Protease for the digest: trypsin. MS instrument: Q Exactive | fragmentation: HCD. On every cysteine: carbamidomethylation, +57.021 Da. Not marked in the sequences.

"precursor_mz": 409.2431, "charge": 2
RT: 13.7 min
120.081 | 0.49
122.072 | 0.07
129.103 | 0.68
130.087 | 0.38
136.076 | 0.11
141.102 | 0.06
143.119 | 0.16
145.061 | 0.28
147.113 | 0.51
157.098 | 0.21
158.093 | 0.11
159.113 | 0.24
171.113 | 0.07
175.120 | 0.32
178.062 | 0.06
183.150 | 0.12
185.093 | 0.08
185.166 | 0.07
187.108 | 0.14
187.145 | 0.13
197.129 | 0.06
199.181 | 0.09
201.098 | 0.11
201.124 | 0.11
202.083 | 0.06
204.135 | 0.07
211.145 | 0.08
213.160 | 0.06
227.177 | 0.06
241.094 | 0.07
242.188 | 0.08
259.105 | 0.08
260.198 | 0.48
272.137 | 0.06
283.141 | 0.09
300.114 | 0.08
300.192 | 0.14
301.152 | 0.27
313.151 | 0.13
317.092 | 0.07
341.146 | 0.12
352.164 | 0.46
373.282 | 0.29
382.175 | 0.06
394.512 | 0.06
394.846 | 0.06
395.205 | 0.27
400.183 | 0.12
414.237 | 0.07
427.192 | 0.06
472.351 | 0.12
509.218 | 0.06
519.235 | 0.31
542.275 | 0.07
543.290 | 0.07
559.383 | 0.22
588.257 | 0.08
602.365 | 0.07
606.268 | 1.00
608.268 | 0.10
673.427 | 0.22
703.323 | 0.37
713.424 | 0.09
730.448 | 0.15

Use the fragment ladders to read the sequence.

The precursor sits at m/z 409.2431 with charge 2+, so the neutral mass is 816.472 Da.

y ladder, starting at 19.018 for water plus a proton, read from the C-terminus:
y1 147.113: +128.095 = K
y2 260.198: +113.085 = L/I
y3 373.282: +113.084 = L/I
y4 472.351: +99.069 = V
y5 559.383: +87.032 = S
y6 673.427: +114.044 = N
y7 730.448: +57.021 = G
MH+ - last y ion: 87.03 = S

b-ion ladder, read starting at the N-terminus, from a single proton (1.007):
b2 145.061: +144.054 = a gap that could be G + S
b3 259.105: +114.044 = N

Spectrum assigned to SGNSVILK (calc. 816.471 Da). Note that the steps do not separate L from I.

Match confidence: 99%
Fragment assignments: y1-H2O 129.103, y1 147.113, y2 260.198, y1-NH3 130.087, y3 373.282, b2 145.061, NSV internal 301.152, y6 673.427, y5 559.383, y7 730.448, SVI internal 300.192, y4 472.351, NSV-H2O internal 283.141, y7-NH3 713.424, y2-H2O 242.188, b3 259.105, b3-H2O 241.094, NSVI internal 414.237, b5-H2O 427.192